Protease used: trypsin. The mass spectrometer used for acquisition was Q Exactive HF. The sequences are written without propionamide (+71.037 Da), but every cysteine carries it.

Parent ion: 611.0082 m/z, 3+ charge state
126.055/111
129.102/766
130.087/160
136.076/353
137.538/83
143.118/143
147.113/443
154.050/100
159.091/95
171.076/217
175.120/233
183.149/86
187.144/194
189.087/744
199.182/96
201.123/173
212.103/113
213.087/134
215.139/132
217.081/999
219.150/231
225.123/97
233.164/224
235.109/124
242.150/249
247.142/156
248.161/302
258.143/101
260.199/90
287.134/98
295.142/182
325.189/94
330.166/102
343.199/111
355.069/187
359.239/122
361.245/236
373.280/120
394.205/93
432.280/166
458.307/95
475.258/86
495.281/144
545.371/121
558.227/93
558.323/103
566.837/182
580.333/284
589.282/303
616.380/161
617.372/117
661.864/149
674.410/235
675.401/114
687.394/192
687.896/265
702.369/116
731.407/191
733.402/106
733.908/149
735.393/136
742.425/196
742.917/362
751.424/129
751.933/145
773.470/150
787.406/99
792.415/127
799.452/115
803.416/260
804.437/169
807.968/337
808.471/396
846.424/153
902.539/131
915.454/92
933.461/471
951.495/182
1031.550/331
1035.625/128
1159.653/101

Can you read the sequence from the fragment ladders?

The precursor ion (m/z 611.0082, charge 3+) has a neutral mass of 1830.003 Da.

From a start of water plus a proton (19.018), the y ions read from the C-terminal end:
y1 147.113: +128.095 = K
y2 248.161: +101.048 = T
y3 361.245: +113.084 = L/I
y4 432.280: +71.035 = A
y5 545.371: +113.091 = L/I
y6 674.410: +129.039 = E
y7 773.470: +99.060 = V
y9 1031.550: +258.080 = perhaps E + E
y10 1159.653: +128.103 = K
Final y -> MH+: 671.36 = a stretch of undetermined residues

From a start of one proton (1.007), the b ions read from the N-terminal end:
b2 217.081: +216.074 = a gap that could be D + T, or E + S
b3 330.166: +113.085 = L/I

Joining the ladders at b 330.166 and y 1159.653: 342.20 = a gap that could be R + W

Reading, N- to C-terminus: [gap 216.074]L[gap 342.20]K[gap 258.080]VELALTK (unresolved stretches are given as masses). Leu and Ile weigh the same, so both are written L.

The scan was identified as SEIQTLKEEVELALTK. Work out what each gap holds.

- SE: calculated 216.075, observed 216.074
- QTL: calculated 342.190, observed 342.20
- EE: calculated 258.085, observed 258.080
The whole peptide comes to 1829.999 Da, against 1830.003 measured.

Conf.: almost certain
Fragment matches: y1-H2O (129.102), y1-NH3 (130.087), y1 (147.113), a2 (189.087), b2 (217.081), y2 (248.161), internal-IQT-H2O (325.189), b3 (330.166), internal-IQT (343.199), y3 (361.245), y4 (432.280), y5 (545.371), y10(2+) (580.333), y6 (674.410), y12(2+) (687.394), y12(2+) isotope (687.896), y13-H2O(2+) (742.425), y13-NH3(2+) (742.917), y13(2+) (751.424), y7 (773.470), b14(2+) (792.415), y14-NH3(2+) (799.452), y14(2+) (807.968), y14(2+) isotope (808.471), y9 (1031.550), y10 (1159.653)